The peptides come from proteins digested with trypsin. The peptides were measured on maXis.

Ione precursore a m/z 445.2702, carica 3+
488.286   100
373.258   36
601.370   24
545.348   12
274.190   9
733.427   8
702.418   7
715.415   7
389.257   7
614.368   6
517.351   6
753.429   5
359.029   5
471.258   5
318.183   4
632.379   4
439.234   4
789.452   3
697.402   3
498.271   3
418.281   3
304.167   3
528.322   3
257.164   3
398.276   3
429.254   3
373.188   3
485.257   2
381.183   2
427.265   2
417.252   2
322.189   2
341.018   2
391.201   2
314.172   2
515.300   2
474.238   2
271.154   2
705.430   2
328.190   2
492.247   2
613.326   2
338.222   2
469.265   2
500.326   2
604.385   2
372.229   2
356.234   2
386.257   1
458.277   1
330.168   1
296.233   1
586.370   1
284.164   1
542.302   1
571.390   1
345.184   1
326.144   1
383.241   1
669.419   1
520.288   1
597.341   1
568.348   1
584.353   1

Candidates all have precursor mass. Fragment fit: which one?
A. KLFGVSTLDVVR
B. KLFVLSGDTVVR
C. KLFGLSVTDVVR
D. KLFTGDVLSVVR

Option: A; peptide: KLFGVSTLDVVR.

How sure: 0.99
Peak assignments: 488.286 y4, 373.258 y3, 601.370 y5, 545.348 b5, 274.190 y2, 733.427 b7, 702.418 y6, 715.415 b7-18, 389.257 b3, 614.368 b6-18, 517.351 a5, 471.258 y4-17, 318.183 LFG internal, 632.379 b6, 789.452 y7, 304.167 FGV internal, 528.322 b5-17, 257.164 y2-17, 429.254 b4-17, 417.252 LFGV internal, 391.201 FGVS internal, 314.172 DVV internal, 705.430 a7, 328.190 LDV internal, 604.385 a6, 372.229 b3-17, 356.234 y3-17, 330.168 TLD internal